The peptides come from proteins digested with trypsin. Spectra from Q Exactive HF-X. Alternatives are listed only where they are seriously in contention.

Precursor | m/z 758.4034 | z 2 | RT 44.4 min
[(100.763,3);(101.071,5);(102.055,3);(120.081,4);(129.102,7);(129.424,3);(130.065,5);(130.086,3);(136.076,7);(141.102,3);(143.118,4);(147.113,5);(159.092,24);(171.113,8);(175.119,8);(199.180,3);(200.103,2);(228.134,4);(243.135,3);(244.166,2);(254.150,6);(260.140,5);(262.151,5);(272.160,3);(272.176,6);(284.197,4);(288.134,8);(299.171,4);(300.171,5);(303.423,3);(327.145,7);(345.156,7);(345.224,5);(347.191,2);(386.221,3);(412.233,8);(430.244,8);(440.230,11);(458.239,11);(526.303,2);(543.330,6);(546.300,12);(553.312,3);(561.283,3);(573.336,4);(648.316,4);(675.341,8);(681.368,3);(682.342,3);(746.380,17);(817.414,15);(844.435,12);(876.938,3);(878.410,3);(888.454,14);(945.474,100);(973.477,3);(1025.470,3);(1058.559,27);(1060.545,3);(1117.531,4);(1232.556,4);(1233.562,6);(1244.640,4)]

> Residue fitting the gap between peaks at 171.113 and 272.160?
The observed gap, 101.047, agrees with the residue mass of threonine (T), 101.048.

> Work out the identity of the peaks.
175.119 is y1; 262.151 is y2; 546.300 is y5; 675.341 is y6; 746.380 is y7; 817.414 is y8; 888.454 is y9; 945.474 is y10; 1058.559 is y11; 1244.640 is y12; 171.113 is b2; 272.160 is b3; 458.239 is b4; 254.150 is b3-H2O; 440.230 is b4-H2O; 553.312 is b5-H2O; 681.368 is b7-H2O; 143.118 is a2; 244.166 is a3; 430.244 is a4; 200.103 is int. GAA; 228.134 is int. QV; 260.140 is int. TW-CO; 272.176 is int. WI-CO; 288.134 is int. TW; 300.171 is int. WI; 327.145 is int. GTW-H2O; 345.156 is int. GTW; 101.071 is immonium Q; 102.055 is immonium E; 159.092 is immonium W

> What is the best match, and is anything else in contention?
IGTWIGAAAEGQVSR
Match confidence: very strong